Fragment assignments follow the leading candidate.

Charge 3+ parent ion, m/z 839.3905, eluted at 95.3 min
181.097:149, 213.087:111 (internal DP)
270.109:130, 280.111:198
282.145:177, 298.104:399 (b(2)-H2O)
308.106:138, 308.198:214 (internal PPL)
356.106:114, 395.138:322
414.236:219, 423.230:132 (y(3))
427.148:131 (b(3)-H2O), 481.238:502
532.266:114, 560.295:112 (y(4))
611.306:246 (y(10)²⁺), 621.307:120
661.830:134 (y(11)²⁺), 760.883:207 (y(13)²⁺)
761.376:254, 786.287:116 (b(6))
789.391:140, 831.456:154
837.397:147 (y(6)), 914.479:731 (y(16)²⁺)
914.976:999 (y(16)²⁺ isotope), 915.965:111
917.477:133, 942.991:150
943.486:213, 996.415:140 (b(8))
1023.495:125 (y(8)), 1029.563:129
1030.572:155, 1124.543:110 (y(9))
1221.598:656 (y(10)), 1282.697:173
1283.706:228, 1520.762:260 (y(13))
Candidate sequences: {"[Carbamidomethyl]-EEEEDPPLPTTPTSVNYHFTR": "65%"}

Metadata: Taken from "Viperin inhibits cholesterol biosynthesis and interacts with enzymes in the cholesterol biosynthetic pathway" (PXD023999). organism=Homo sapiens. Recorded for this sample: strain: HEK293T; material: cells; genotype: 3x-FLAG-viperin overexpression; treatment: anti-FLAG pull-down; extract: anti-FLAG immunoprecipitation. For digestion, trypsin was used. Recorded with HCD fragmentation (instrument: Orbitrap Fusion).